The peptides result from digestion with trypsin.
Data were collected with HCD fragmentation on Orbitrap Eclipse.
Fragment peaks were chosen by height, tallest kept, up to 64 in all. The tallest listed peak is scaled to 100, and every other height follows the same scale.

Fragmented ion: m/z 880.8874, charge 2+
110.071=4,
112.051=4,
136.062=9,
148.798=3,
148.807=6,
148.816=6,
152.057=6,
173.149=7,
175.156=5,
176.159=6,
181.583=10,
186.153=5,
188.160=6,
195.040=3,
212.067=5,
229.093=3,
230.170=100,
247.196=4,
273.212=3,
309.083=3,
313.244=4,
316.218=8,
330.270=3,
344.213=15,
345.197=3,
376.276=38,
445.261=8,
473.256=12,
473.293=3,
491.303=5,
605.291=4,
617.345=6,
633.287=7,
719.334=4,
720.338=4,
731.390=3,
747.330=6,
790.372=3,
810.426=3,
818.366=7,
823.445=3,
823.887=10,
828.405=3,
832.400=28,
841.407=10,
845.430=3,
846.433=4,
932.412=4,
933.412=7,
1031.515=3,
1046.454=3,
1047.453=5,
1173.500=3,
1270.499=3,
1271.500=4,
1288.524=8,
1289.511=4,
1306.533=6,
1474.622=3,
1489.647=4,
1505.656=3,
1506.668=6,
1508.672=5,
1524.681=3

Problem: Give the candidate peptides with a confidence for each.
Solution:
1. [+229.1629]-NEC[+57.0215]NANNGS[+79.9663]DK[+229.1629], firm, 99%

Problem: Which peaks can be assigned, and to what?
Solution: 230.170 tag ion | 316.218 a1+ | 344.213 b1+ | 376.276 y1+ | 445.261 a2+ | 473.256 b2+ | 473.293 y2-H2O+ | 491.303 y2+ | 605.291 a3+ | 617.345 y4-H3PO4+ | 633.287 b3+ | 719.334 a4+ | 731.390 y5-H3PO4+ | 747.330 b4+ | 790.372 a5+ | 818.366 b5+ | 845.430 y6-H3PO4+ | 932.412 b6+ | 1046.454 b7+ | 1270.499 y9-H2O+ | 1271.500 y9-NH3+ | 1288.524 y9+

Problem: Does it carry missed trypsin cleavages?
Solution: None were missed.